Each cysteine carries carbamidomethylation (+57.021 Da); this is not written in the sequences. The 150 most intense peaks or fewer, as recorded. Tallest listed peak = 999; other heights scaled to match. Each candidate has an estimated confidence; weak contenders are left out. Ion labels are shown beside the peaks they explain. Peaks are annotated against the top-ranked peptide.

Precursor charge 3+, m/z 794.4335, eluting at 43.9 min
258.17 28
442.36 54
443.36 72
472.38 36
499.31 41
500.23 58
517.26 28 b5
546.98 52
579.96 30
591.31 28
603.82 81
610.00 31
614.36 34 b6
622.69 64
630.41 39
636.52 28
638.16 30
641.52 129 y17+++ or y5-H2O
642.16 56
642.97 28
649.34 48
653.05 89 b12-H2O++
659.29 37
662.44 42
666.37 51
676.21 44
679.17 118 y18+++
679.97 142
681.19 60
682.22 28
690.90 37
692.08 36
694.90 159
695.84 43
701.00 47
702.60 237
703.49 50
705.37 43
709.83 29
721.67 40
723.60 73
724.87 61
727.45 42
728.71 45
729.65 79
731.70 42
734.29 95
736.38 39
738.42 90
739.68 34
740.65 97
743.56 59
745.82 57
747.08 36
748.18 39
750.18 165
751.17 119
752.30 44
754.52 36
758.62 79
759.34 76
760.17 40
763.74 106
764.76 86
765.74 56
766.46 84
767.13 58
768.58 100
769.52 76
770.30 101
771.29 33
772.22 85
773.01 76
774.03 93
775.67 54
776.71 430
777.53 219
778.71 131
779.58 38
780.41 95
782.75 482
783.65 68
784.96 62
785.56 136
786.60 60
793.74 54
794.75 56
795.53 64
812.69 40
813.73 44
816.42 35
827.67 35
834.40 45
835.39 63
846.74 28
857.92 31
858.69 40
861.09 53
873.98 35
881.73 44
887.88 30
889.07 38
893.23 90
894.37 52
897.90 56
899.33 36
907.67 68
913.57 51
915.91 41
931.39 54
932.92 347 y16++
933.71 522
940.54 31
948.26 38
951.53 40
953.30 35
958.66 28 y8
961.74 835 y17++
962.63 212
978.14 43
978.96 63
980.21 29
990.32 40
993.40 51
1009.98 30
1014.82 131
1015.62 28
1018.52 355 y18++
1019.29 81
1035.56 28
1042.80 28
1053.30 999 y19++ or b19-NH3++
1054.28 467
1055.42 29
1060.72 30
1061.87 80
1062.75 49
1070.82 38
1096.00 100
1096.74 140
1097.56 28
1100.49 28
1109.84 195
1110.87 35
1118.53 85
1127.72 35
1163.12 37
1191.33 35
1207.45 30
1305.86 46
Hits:
- QFALGPTHEELVTSIVRNELK 0.95
Mods: none | Elemental formula: C106H173N29O33 | Theoretical neutral mass: 2380.2751 Da | Bond coverage: 5 of 20 | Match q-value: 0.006 | Taxon: Staphylococcus aureus

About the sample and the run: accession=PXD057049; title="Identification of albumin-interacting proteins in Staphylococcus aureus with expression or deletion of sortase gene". This sample is of Staphylococcus aureus origin. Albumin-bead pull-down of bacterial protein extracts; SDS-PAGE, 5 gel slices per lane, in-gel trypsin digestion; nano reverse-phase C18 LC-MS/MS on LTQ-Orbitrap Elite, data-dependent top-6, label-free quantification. Experimental condition: genotype: wild type; treatment: albumin bait; extract: albumin pull-down. Proteins were proteolysed with trypsin. MS/MS on LTQ Orbitrap Elite, fragmentation by CID. The fragment scans are low resolution (about ±0.5 m/z).